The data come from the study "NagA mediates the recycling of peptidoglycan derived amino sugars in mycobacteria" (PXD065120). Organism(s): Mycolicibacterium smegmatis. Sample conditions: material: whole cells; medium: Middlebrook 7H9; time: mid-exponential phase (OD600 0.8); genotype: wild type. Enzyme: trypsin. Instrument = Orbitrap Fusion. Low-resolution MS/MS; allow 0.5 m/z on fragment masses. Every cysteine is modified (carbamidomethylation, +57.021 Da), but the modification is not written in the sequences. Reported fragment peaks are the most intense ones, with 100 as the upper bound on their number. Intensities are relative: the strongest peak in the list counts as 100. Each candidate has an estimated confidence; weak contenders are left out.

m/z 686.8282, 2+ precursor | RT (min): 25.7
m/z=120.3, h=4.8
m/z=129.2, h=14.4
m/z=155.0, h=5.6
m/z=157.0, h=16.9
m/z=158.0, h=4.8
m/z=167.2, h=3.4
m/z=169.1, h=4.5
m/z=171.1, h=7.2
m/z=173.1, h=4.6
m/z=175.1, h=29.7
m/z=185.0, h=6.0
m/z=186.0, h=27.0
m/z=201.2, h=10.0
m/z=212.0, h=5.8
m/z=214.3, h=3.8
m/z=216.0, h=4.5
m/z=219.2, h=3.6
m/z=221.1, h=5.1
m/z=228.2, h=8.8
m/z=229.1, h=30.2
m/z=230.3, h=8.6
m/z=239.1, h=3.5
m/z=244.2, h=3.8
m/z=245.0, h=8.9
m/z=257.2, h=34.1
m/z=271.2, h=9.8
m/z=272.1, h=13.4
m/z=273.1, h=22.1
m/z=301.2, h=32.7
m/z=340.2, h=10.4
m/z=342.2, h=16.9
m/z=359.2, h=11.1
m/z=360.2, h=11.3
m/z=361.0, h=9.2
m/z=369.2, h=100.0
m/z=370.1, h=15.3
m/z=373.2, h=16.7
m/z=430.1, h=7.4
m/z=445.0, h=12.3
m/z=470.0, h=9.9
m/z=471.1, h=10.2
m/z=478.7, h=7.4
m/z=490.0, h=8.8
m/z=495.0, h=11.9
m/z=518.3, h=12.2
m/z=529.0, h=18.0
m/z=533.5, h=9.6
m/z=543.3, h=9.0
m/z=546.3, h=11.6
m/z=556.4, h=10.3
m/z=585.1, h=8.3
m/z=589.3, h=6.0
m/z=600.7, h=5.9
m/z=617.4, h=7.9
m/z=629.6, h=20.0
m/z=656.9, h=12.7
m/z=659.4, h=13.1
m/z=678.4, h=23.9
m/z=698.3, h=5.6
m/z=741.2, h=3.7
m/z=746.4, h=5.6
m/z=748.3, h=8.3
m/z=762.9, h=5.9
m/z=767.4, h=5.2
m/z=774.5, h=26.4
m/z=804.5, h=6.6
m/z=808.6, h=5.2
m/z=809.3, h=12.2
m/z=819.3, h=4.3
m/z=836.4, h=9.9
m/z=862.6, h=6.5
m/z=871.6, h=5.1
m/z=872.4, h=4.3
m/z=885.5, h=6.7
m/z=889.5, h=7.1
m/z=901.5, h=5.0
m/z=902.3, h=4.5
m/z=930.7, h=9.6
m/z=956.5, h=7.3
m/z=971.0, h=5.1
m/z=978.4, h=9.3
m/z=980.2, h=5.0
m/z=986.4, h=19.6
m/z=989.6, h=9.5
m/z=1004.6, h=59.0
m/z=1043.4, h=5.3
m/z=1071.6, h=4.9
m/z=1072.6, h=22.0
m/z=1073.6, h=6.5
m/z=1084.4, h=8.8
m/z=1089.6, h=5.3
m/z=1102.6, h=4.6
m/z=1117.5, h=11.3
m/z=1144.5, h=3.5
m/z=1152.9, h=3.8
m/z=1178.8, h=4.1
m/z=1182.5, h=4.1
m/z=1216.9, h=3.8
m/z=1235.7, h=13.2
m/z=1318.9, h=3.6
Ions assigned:
- y(1) +R, 175.1
- y(2) +P, 272.1
- y(3) +P, 369.2
- y(10), 1072.6
- y(11) +Y, 1235.7
- b(2) +HY, 301.2
- b(5) +GST, 546.3
- b(6) +L, 659.4
- b(8) +TE, 889.5
- b(9) +D, 1004.6
- b(3)-H2O, 340.2
- b(8)-H2O, 871.6
- b(9)-H2O, 986.4
- a(2), 273.1
- a(5), 518.3
- y(3) isotope, 370.1
- y(10) isotope, 1073.6
Peptide call: HYGSTLTEDPPR
Assignment confidence: high
Competing matches: none
Modifications: none
Theoretical neutral mass: 1371.6419 Da
Error: -0.0 ppm
Explained intensity: 35%
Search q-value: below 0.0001